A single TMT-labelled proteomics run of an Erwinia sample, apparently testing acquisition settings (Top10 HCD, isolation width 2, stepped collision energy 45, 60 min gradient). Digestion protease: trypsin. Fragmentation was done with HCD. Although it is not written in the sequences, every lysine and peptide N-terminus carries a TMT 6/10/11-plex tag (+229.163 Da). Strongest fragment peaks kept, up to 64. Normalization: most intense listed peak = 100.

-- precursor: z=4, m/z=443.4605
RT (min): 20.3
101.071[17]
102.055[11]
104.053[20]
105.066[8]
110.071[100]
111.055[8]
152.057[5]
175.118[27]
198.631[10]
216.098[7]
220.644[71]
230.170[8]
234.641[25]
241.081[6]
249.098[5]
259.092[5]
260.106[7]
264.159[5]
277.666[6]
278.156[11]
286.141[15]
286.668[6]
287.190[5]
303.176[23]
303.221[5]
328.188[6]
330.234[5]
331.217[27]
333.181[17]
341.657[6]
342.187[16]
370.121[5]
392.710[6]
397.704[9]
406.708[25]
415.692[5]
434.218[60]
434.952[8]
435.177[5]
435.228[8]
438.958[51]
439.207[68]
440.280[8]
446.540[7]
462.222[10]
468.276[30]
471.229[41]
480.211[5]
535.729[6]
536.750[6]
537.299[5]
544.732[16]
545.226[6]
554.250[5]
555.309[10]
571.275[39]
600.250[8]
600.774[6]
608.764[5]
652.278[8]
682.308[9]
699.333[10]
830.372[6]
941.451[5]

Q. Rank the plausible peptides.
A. THSQEEMQHMQR - highly likely, 90%

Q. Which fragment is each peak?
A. 110.071 imm H; 439.207 parent-NH3(4+); 434.218 y3; 438.958 parent-H2O(4+); 471.229 b6(2+); 571.275 y4; 468.276 b2; 331.217 b1; 175.118 y1; 234.641 b2(2+); 406.708 b5(2+); 303.176 y2; 104.053 imm M; 101.071 imm Q; 333.181 b4-H2O(2+); 544.732 y8(2+); 342.187 b4(2+); 286.141 y4(2+); 102.055 imm E; 278.156 b3(2+); 462.222 b6-H2O(2+); 699.333 y5; 555.309 b3; 682.308 y5-NH3; 397.704 b5-H2O(2+); 652.278 y10(2+); 600.250 y9-NH3(2+); 440.280 a2; 230.170 whole tag; 260.106 int(MQ); 216.098 int(SQ); 446.540 b9(3+); 535.729 y8-H2O(2+); 536.750 b7(2+); 600.774 b8(2+); 241.081 int(EE-H2O); 341.657 y5-NH3(2+); 830.372 y6; 537.299 b3-H2O; 415.692 y6(2+); 303.221 a1; 554.250 y4-NH3; 480.211 y7(2+); 259.092 int(EE); 941.451 b6; 608.764 y9(2+)

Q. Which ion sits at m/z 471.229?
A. m/z 471.229 is labelled b6(2+), which refers to the first 6 residues (THSQEE), charge 2+.

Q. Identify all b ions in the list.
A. b1, b2, b3, b4, b5, b6, b7, b8 and b9.

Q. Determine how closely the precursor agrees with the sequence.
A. Error -0.6 ppm vs. calculated m/z 443.4608.